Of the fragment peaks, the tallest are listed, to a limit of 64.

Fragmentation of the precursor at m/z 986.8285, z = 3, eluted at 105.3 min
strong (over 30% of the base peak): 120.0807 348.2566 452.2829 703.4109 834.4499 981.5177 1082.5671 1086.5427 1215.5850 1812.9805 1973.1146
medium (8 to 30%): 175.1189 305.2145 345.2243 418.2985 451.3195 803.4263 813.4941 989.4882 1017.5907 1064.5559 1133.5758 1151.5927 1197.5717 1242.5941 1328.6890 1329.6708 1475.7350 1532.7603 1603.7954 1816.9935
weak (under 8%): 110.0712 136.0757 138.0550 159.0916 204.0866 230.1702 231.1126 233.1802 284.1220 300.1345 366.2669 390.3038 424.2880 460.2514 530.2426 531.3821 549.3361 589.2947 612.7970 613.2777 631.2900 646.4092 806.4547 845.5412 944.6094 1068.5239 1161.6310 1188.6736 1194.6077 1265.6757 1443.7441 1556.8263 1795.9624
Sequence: [TMTpro]-FPPGMFTC[Carbamidomethyl]LAGFIEPGETIEDAVR [0.99]
Elemental formula: C128[13C]7H205N29[15N]2O39S2
Calculated mass: 2957.4628 Da
Share of listed intensity explained: 61%
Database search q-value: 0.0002
From protein: NAD-capped RNA hydrolase NUDT12 (Nudt12, A6JR91)
Peak annotations: 175.1189 -> y1; 345.2243 -> y3; 460.2514 -> y4; 589.2947 -> y5; 803.4263 -> y7; 989.4882 -> y9; 1086.5427 -> y10; 1215.5850 -> y11; 1475.7350 -> y13; 1532.7603 -> y14; 1603.7954 -> y15; 452.2829 -> b1; 549.3361 -> b2; 703.4109 -> b4; 834.4499 -> b5; 981.5177 -> b6; 1082.5671 -> b7; 1242.5941 -> b8; 1068.5239 -> y10-H2O; 1197.5717 -> y11-H2O; 1064.5559 -> b7-H2O; 424.2880 -> a1; 806.4547 -> a5; 284.1220 -> EPG internal; 530.2426 -> PPGMF internal; 631.2900 -> PPGMFT internal; 120.0807 -> immonium F; 305.2145 -> cleaved tag

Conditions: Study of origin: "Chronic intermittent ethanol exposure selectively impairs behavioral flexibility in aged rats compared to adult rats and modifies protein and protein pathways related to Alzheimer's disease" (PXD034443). The biological source of the sample is Rattus norvegicus. Conditions of this sample: material: hippocampus; time: aged (70 weeks old at start); tmt mix: ethanol gavage and water gavage rats; fraction: 11. Protein cleavage by trypsin. Spectrometer: Q Exactive HF.